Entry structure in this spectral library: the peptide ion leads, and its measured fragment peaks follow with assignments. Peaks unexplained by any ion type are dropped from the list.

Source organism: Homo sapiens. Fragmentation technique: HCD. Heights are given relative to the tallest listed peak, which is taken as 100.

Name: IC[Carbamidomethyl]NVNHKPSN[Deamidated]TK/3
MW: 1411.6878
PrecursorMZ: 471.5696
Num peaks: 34
110.07 13 immonium H
129.10 49 y1-H2O
130.09 16 y1-NH3
133.04 22 immonium C(cam)
147.11 31 y1
186.12 21 int(NV-CO)
214.12 9 int(NV)
230.15 16 y2-H2O
246.13 10 a2
248.16 100 y2
252.11 14 int(NH)
266.16 23 int(HK)
274.12 19 b2
275.08 39 int(C[Carbamidomethyl]N)
300.12 11 int(PSN[Deamidated])
363.19 11 y3
374.15 13 int(C[Carbamidomethyl]NV)
380.20 11 int(NHK)
388.16 9 b3
401.17 9 int(PSN[Deamidated]T)
428.21 6 int(KPSN[Deamidated])
450.22 7 y4
463.74 7 y8 2+
465.22 5 int(NVNH)
479.27 6 int(VNHK)
529.26 13 y5-H2O
547.27 55 y5
570.30 11 y10 2+
641.30 6 y11-H2O 2+
641.79 15 y11-NH3 2+
650.31 37 y11 2+
675.37 16 y6
812.43 8 y7
926.47 15 y8
Confidence: 0.99